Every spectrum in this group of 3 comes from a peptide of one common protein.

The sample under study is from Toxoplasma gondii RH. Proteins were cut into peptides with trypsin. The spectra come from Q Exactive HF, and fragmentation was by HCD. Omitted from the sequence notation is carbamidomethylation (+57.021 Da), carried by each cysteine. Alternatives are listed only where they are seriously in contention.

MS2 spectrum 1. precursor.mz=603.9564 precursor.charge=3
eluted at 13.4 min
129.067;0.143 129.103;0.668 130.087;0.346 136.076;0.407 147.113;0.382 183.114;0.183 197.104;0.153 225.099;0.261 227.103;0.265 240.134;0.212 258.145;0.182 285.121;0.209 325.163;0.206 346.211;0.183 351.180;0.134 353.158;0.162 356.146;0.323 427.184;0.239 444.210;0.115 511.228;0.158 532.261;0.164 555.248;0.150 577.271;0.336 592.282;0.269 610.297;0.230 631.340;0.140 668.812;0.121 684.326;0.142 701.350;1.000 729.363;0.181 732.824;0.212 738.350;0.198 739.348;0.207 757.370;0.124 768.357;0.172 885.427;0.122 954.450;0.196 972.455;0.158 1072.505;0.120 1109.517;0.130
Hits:
- GASHGTVQFSHPEEAQK (prob. 0.99)
Fragment ions:
129.067;0.143 [b2] 129.103;0.668 [y1-H2O] 130.087;0.346 [y1-NH3] 136.076;0.407 [none] 147.113;0.382 [y1] 183.114;0.183 [none] 197.104;0.153 [int. SH-CO] 225.099;0.261 [int. SH] 227.103;0.265 [int. PE] 240.134;0.212 [none] 258.145;0.182 [y2-NH3] 285.121;0.209 [none] 325.163;0.206 [a4] 346.211;0.183 [y3] 351.180;0.134 [y6^2] 353.158;0.162 [b4] 356.146;0.323 [int. PEE] 427.184;0.239 [int. PEEA] 444.210;0.115 [none] 511.228;0.158 [b6] 532.261;0.164 [y14^3] 555.248;0.150 [int. PEEAQ] 577.271;0.336 [none] 592.282;0.269 [b7-H2O] 610.297;0.230 [b7] 631.340;0.140 [none] 668.812;0.121 [none] 684.326;0.142 [y6-NH3] 701.350;1.000 [y6] 729.363;0.181 [y13^2] 732.824;0.212 [b14^2] 738.350;0.198 [b8] 739.348;0.207 [none] 757.370;0.124 [none] 768.357;0.172 [b15^2] 885.427;0.122 [b9] 954.450;0.196 [b10-H2O] 972.455;0.158 [b10] 1072.505;0.120 [y9] 1109.517;0.130 [b11]

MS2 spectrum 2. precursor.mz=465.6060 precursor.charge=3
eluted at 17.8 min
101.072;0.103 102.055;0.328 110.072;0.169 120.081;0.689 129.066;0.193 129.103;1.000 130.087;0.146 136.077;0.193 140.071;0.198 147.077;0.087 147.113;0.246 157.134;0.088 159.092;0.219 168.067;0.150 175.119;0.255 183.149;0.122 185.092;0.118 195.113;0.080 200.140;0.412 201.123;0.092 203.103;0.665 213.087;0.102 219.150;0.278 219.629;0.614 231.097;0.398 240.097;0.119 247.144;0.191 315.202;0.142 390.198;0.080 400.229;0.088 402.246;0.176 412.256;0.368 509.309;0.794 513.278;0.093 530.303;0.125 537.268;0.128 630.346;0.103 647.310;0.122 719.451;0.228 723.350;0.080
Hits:
- TEFVAKPLPPPAK (prob. 0.99)
Fragment ions:
101.072;0.103 [none] 102.055;0.328 [immonium E] 110.072;0.169 [none] 120.081;0.689 [immonium F] 129.066;0.193 [none] 129.103;1.000 [y1-H2O] 130.087;0.146 [y1-NH3] 136.077;0.193 [none] 140.071;0.198 [none] 147.077;0.087 [none] 147.113;0.246 [y1] 157.134;0.088 [none] 159.092;0.219 [none] 168.067;0.150 [none] 175.119;0.255 [none] 183.149;0.122 [none] 185.092;0.118 [none] 195.113;0.080 [none] 200.140;0.412 [y2-H2O] 201.123;0.092 [y2-NH3] 203.103;0.665 [a2] 213.087;0.102 [b2-H2O] 219.150;0.278 [none] 219.629;0.614 [none] 231.097;0.398 [b2] 240.097;0.119 [none] 247.144;0.191 [none] 315.202;0.142 [y3] 390.198;0.080 [none] 400.229;0.088 [none] 402.246;0.176 [none] 412.256;0.368 [y4] 509.309;0.794 [y5] 513.278;0.093 [none] 530.303;0.125 [none] 537.268;0.128 [none] 630.346;0.103 [none] 647.310;0.122 [none] 719.451;0.228 [y7] 723.350;0.080 [none]

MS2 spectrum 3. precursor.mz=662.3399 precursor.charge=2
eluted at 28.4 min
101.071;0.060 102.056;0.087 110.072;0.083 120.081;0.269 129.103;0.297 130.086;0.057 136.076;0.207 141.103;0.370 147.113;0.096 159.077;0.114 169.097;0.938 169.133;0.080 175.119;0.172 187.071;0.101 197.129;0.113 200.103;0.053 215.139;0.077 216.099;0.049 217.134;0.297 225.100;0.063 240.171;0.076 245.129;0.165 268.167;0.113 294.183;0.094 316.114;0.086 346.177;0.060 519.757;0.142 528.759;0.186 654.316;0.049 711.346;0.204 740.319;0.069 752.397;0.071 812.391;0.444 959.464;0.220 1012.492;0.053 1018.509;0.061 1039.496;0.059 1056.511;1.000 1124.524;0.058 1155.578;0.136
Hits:
- APVPFTGSTQYR (prob. 0.99)
Fragment ions:
101.071;0.060 [immonium Q] 102.056;0.087 [none] 110.072;0.083 [none] 120.081;0.269 [immonium F] 129.103;0.297 [none] 130.086;0.057 [none] 136.076;0.207 [immonium Y] 141.103;0.370 [a2] 147.113;0.096 [none] 159.077;0.114 [int. TG] 169.097;0.938 [b2] 169.133;0.080 [int. PV-CO] 175.119;0.172 [y1] 187.071;0.101 [none] 197.129;0.113 [int. PV] 200.103;0.053 [none] 215.139;0.077 [none] 216.099;0.049 [none] 217.134;0.297 [int. PF-CO] 225.100;0.063 [none] 240.171;0.076 [a3] 245.129;0.165 [int. PF] 268.167;0.113 [b3] 294.183;0.094 [int. PVP] 316.114;0.086 [none] 346.177;0.060 [int. PFT] 519.757;0.142 [y9-H2O^2] 528.759;0.186 [y9^2] 654.316;0.049 [y5] 711.346;0.204 [y6] 740.319;0.069 [none] 752.397;0.071 [none] 812.391;0.444 [y7] 959.464;0.220 [y8] 1012.492;0.053 [none] 1018.509;0.061 [none] 1039.496;0.059 [y9-NH3] 1056.511;1.000 [y9] 1124.524;0.058 [none] 1155.578;0.136 [y10]

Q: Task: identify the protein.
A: Microtubule associated protein SPM1 (BN1205_049400, B9QNW9).

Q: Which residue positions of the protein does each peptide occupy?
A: GASHGTVQFSHPEEAQK (52-68), APVPFTGSTQYR (141-152), TEFVAKPLPPPAK (185-197).

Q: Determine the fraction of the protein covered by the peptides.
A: 12%, that is 42 of 351 residues.